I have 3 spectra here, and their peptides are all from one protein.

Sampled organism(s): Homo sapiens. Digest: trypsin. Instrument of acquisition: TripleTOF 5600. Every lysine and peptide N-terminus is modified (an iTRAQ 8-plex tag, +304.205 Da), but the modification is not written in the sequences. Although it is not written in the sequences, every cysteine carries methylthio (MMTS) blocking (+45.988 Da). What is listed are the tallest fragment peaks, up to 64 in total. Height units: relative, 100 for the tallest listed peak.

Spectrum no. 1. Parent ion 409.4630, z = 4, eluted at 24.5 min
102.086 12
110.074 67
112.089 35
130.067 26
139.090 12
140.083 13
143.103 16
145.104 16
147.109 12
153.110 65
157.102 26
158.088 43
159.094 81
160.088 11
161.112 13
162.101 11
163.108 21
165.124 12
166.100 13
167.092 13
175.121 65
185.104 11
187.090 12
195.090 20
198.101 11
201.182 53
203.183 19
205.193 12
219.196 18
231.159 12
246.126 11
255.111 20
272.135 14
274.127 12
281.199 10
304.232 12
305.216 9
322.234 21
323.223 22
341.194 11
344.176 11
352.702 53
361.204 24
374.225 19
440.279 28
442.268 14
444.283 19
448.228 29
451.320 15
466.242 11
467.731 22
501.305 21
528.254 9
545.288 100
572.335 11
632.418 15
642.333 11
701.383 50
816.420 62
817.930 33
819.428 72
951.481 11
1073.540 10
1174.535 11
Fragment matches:
112.09: imm R-NH3
159.09: imm W
175.12: y1
231.16: b1++
272.14: internal DR
341.19: internal RPS
344.18: y2-NH3
352.70: b4++
361.20: y2
448.23: y3
467.73: b6++
501.31: b2-NH3
528.25: y4-NH3
545.29: y4
572.34: b3-NH3
701.38: y5
816.42: y6
819.43: b5
1073.54: b7-NH3
1174.54: y10
Sequence: RGADDDRPSWR - very strong

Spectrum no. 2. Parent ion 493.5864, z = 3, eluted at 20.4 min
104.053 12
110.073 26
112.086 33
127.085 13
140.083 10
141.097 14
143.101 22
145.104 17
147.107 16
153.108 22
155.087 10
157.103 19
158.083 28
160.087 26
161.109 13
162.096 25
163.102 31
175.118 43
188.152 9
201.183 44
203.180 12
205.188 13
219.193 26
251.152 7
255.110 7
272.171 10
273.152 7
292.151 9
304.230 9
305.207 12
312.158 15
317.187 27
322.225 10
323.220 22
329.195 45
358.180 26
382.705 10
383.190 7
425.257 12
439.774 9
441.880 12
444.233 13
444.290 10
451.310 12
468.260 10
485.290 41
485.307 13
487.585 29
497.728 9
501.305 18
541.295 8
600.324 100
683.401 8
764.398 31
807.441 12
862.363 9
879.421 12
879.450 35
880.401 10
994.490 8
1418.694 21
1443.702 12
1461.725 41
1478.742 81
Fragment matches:
104.05: imm M
112.09: imm R-NH3
175.12: y1
272.17: y2
292.15: y5-NH3++
329.20: y3
358.18: y6++
382.71: b4++
468.26: y4-NH3
485.29: y4
487.59: prec-H2O+++
497.73: b6++
501.31: b2-NH3
600.32: y5
764.40: b4
879.42: b5
1478.74: prec
Sequence: RGMDDDRGPR - very strong

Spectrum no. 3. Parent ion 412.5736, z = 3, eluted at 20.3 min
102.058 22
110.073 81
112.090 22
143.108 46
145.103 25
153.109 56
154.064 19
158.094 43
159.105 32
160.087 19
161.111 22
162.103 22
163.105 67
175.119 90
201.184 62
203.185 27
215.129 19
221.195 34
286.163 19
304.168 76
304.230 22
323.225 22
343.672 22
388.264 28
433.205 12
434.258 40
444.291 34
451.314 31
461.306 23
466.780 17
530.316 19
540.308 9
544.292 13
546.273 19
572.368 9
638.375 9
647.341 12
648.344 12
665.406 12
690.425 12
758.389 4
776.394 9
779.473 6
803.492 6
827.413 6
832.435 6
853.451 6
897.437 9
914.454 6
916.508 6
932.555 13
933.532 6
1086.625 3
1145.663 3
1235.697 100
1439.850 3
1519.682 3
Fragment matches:
158.09: y1-NH3
175.12: y1
433.21: y3
461.31: b1
466.78: b5++
647.34: y5
690.43: b3
803.49: b4
932.56: b5
Sequence: RQTIEER - very strong

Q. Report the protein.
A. Eukaryotic translation initiation factor 3 subunit A (EIF3A, Q14152).

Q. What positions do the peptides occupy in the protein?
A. RQTIEER (572-578), RGMDDDRGPR (960-969), RGADDDRPSWR (980-990).

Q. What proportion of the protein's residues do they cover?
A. Coverage 2% (28/1382 residues).